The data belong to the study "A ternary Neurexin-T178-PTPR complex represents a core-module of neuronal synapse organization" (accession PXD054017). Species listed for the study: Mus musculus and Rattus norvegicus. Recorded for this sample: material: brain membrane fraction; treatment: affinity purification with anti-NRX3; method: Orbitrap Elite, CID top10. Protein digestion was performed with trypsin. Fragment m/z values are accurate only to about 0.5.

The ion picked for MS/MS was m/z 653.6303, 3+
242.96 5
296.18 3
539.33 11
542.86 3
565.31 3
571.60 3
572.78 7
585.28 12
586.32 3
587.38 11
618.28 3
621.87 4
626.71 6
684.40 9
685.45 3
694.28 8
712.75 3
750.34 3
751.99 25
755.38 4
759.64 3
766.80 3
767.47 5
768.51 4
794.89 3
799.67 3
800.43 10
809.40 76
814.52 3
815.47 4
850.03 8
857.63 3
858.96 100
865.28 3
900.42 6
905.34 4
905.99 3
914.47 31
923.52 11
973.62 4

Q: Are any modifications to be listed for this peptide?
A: Yes, report formylation on T2.

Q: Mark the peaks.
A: 585.28: y5; 684.40: y6 +V; 815.47: y7 +M; 973.62: y9 +GT; 587.38: y11++ +AE; 694.28: y13++ +DV; 751.99: y14++ +D; 809.40: y15++ +D; 858.96: y16++ +V; 923.52: y17++ +T(+27.99); 572.78: b11++; 800.43: y15-H2O++; 914.47: y17-H2O++; 586.32: y5 iso1

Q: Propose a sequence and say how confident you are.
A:
- LT(+27.99)VDDDVAEGTMVGDHTR: 0.85

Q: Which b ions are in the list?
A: b11.

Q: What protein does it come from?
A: Neurexin-3 (Nrxn3, Q6P9K9, Mus musculus), residues 790 to 807; it is shared, with other genes numbering 3.

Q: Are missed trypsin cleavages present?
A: None.